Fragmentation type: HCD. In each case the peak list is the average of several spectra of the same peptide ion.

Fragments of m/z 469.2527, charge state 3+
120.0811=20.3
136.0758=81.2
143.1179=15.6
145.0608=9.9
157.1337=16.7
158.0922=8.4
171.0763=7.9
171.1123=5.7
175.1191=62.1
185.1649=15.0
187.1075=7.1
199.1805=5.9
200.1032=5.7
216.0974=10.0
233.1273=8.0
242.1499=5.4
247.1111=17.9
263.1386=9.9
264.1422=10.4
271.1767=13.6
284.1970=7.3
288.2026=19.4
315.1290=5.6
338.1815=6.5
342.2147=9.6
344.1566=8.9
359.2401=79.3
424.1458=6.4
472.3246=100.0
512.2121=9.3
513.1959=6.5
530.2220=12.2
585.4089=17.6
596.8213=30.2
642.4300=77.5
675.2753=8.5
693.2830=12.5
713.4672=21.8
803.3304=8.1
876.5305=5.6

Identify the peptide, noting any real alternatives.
{"SGAQGEYAGLLAIR": "99%"}

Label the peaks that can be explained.
136.0758 imm(Y) | 143.1179 internal GL-CO | 145.0608 b2 | 158.0922 y1-NH3 | 171.1123 internal GL | 175.1191 y1 | 200.1032 internal AQ | 216.0974 b3 | 242.1499 internal AGL | 271.1767 y2-NH3 | 284.1970 internal GLL | 288.2026 y2 | 315.1290 internal QGE | 342.2147 y3-NH3 | 344.1566 b4 | 359.2401 y3 | 472.3246 y4 | 512.2121 b6-H2O | 513.1959 b6-NH3 | 530.2220 b6 | 585.4089 y5 | 642.4300 y6 | 675.2753 b7-H2O | 693.2830 b7 | 713.4672 y7 | 803.3304 b9-H2O | 876.5305 y8